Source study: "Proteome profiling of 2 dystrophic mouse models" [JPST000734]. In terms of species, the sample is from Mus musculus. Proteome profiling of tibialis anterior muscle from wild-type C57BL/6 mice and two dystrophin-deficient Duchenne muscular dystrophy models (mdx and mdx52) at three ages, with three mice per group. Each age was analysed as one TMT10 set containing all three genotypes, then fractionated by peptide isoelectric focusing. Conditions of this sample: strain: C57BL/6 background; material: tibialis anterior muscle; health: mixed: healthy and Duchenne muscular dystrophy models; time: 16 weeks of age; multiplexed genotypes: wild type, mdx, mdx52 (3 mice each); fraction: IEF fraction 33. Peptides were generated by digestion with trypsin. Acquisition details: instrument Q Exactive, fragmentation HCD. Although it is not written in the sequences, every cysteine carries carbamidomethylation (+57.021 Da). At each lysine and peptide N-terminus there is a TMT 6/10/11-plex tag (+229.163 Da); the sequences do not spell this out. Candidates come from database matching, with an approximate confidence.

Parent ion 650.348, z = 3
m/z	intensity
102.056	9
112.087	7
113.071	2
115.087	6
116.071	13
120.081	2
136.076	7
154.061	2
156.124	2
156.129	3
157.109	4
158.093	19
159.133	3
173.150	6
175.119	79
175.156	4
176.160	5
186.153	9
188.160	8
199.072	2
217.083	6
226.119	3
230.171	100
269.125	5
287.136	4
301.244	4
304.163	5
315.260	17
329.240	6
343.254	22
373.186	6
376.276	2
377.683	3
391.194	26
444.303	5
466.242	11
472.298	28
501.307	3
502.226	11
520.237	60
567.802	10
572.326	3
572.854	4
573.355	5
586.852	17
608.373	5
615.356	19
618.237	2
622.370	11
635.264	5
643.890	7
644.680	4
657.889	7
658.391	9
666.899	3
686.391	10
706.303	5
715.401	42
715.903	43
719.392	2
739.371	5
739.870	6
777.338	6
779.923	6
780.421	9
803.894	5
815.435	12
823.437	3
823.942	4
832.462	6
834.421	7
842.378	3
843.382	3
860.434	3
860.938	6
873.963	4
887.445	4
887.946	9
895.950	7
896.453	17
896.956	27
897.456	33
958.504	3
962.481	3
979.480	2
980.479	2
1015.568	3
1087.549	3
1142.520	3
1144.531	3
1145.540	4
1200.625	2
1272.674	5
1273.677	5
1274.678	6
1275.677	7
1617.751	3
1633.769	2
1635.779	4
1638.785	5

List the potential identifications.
{"LEE[Methyl]AEKAADESER": "strong"}

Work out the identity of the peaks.
  102.056 imm E
  112.087 imm R-NH3
  157.109 y(1)-H2O
  158.093 y(1)-NH3
  175.119 y(1)
  199.072 int ES-H2O
  217.083 int ES
  230.171 whole tag
  287.136 y(2)-NH3
  304.163 y(2)
  315.260 a(1)
  343.254 b(1)
  373.186 y(3)-H2O
  391.194 y(3)
  444.303 a(2)
  472.298 b(2)
  502.226 y(4)-H2O
  520.237 y(4)
  567.802 y(8)(2+)
  586.852 b(6)(2+)
  615.356 b(3)
  618.237 y(5)-NH3
  622.370 b(7)(2+)
  635.264 y(5)
  657.889 b(8)(2+)
  658.391 b(8)(2+) M+1
  686.391 b(4)
  706.303 y(6)
  715.401 b(9)(2+)
  715.903 b(9)(2+) M+1
  739.371 y(11)(2+)
  739.870 y(11)(2+) M+1
  777.338 y(7)
  779.923 b(10)(2+)
  780.421 b(10)(2+) M+1
  803.894 y(12)(2+)
  815.435 b(5)
  823.437 b(11)(2+)
  823.942 b(11)(2+) M+1

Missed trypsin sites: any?
1 (after K6).

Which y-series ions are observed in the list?
y1, y2, y3, y4, y5, y6, y7, y8, y11 and y12.

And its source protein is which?
Tropomyosin beta chain (Tpm2, P58774), residues 113 to 125; it is shared, with other genes numbering 4.

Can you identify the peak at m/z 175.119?
m/z 175.119 is assigned as y(1), that is, the last residue (R), charge 1+.